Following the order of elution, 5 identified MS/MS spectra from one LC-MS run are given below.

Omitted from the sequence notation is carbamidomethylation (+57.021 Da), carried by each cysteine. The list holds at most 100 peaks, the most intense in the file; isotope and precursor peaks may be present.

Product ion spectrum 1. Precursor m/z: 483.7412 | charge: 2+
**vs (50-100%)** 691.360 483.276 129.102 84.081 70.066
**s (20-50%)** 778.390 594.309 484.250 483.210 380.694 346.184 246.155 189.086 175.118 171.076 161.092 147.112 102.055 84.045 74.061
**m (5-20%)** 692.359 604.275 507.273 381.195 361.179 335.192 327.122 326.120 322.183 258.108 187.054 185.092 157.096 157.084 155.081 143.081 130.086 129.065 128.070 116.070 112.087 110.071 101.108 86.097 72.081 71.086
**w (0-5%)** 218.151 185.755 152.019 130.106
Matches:
1) TSSPSTASTK (0.99)
Formula: C38H67N11O18
Bonds covered: 6 of 9
Peak assignments: 70.066 = imm. P; 74.061 = a1; 84.081 = imm. K-NH3; 101.108 = imm. K; 129.102 = y1-H2O; 130.086 = y1-NH3; 130.106 = y1-H2O iso1; 147.112 = y1; 157.096 = internal SP-CO; 161.092 = a2; 171.076 = b2-H2O; 185.092 = internal SP; 189.086 = b2; 258.108 = b3-H2O; 335.192 = y3; 346.184 = y7^2; 380.694 = y8-H2O^2; 381.195 = y8-H2O^2 iso1; 507.273 = y5; 594.309 = y6; 691.360 = y7; 692.359 = y7 iso1; 778.390 = y8

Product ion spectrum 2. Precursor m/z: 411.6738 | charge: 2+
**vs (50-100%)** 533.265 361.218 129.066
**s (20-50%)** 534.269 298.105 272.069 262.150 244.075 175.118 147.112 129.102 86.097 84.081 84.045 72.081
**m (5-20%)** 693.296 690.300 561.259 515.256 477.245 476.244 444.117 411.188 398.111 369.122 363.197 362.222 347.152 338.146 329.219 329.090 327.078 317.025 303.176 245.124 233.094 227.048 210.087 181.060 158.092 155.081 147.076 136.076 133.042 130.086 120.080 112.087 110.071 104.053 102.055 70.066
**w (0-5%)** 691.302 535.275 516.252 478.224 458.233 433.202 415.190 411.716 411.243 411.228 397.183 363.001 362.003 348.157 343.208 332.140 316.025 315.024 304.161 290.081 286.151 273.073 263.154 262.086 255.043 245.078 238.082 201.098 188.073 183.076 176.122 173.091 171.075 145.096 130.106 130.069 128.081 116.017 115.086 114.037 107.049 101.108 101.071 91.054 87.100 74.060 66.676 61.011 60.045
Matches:
1) ECGDVSR (0.99)
Formula: C30H51N11O14S
Bonds covered: 6 of 6
Peak assignments: 60.045 = imm. S; 72.081 = imm. V; 84.045 = imm. E-H2O; 102.055 = a1; 112.087 = imm. R-NH3; 133.042 = imm. C(cam); 158.092 = y1-NH3; 175.118 = y1; 176.122 = y1 iso1; 245.124 = y2-NH3; 262.086 = a2; 262.150 = y2; 263.154 = y2 iso1; 272.069 = b2-H2O; 273.073 = b2-H2O iso1; 290.081 = b2; 329.090 = b3-H2O; 338.146 = y6-H2O^2; 343.208 = y3-H2O; 347.152 = y6^2; 361.218 = y3; 362.222 = y3 iso1; 444.117 = b4-H2O; 458.233 = y4-H2O; 476.244 = y4; 477.245 = y4 iso1; 515.256 = y5-H2O; 533.265 = y5; 534.269 = y5 iso1; 535.275 = y5 iso2; 693.296 = y6

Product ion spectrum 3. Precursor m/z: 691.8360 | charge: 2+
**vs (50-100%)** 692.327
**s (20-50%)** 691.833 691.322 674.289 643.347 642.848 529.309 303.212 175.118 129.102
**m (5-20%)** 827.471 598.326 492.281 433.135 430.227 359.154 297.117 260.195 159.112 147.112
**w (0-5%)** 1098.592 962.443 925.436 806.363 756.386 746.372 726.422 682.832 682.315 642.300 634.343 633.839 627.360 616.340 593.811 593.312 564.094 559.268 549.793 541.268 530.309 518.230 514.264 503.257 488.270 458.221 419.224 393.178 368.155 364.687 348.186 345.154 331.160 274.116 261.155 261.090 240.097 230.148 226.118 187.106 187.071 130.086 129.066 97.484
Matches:
1) VSDGVTKS(+79.97)PEKR (0.99)
Formula: C54H96N17O23P
Bonds covered: 9 of 11
Peak assignments: 159.112 = a2; 175.118 = y1; 187.106 = b2; 230.148 = internal TK; 303.212 = y2; 331.160 = a4; 359.154 = b4; 430.227 = a5; 458.221 = b5; 492.281 = y9-H3PO4^2; 529.309 = y4; 530.309 = y4 iso1; 541.268 = y9^2; 549.793 = y10-H3PO4^2; 559.268 = b6; 593.312 = y11-H3PO4^2; 593.811 = y11-H3PO4^2 iso1; 598.326 = y5-H3PO4; 642.300 = y11^2; 642.848 = p-H3PO4^2; 643.347 = p-H3PO4^2 iso1; 682.832 = p-H2O^2; 691.833 = p^2; 726.422 = y6-H3PO4; 756.386 = b8-H3PO4; 827.471 = y7-H3PO4; 925.436 = y7; 1098.592 = y10-H3PO4

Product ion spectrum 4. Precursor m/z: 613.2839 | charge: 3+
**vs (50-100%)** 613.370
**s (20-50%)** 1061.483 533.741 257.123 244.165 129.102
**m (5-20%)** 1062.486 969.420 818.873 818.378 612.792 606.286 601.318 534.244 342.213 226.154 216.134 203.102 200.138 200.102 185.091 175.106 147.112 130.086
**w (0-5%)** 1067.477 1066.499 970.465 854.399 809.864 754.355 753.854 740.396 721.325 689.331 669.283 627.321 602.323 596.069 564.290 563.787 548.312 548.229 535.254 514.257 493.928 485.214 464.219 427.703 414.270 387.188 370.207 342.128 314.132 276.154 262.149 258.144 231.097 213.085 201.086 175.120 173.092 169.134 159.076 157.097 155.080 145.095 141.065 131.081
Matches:
1) TTEETSKPKDDERNTS (0.90)
Formula: C72H120N22O34
Bonds covered: 5 of 15
Peak assignments: 175.106 = a2; 185.091 = b2-H2O; 203.102 = b2; 314.132 = b3-H2O; 606.286 = y5; 689.331 = y12^2; 753.854 = y13^2; 754.355 = y13^2 iso1; 809.864 = y14-NH3^2; 818.378 = y14^2; 818.873 = y14^2 iso1; 1061.483 = y9; 1062.486 = y9 iso1

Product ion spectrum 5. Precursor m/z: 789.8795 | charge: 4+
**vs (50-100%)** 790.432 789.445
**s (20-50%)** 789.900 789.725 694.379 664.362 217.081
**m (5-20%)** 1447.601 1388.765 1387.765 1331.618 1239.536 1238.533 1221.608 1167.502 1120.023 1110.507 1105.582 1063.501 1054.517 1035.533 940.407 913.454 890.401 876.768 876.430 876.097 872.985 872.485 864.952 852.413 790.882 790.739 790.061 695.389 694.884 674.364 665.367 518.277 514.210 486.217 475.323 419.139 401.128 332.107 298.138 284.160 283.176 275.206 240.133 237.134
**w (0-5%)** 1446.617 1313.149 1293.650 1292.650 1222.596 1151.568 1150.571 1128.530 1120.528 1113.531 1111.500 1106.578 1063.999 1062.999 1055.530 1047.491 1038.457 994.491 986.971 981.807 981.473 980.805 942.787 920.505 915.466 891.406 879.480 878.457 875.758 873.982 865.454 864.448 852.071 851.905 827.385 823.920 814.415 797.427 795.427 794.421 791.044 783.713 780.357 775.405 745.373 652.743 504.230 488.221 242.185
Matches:
1) SEDSIAGSGVEHSTPDAEPGKEESWVSIKK (0.90)
Formula: C134H210N36O52
Bonds covered: 12 of 29
Peak assignments: 217.081 = b2; 275.206 = y2; 283.176 = y7^3; 298.138 = internal AEP; 332.107 = b3; 401.128 = b4-H2O; 419.139 = b4; 475.323 = y4; 514.210 = b5-H2O; 694.379 = y12^2; 694.884 = y12^2 iso1; 695.389 = y12^2 iso2; 794.421 = y14^2; 852.071 = y24^3; 852.413 = y24^3 iso1; 875.758 = y25^3; 913.454 = y26^3; 980.805 = y28^3; 994.491 = y18^2; 1054.517 = y19-NH3^2; 1105.582 = y9; 1106.578 = y9 iso1; 1238.533 = b13-H2O; 1239.536 = b13-H2O iso1; 1313.149 = y25^2; 1387.765 = y12; 1388.765 = y12 iso1

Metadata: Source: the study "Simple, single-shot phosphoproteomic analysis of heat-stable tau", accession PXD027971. Organisms in this study: Macaca mulatta and Rattus norvegicus. The study develops an antibody-free, single-shot LC-MS/MS method to profile phosphorylation across the whole heat-stable tau protein, first in young versus aged rat frontal cortex and then in rhesus macaque prefrontal cortex. Macaques of different ages, young (<18 years) and aged (>18 years), including an aged animal with known low tau phosphorylation, were analysed. Each sample was run as total lysate and after TiO2 phosphopeptide enrichment, using either DTT or TCEP reduction. Experimental condition: material: dorsolateral prefrontal cortex; time: 28.6 years of age; age group: aged; extract: heat-stable fraction, total lysate (unenriched). Cleaved with trypsin. Spectrometer: Q Exactive.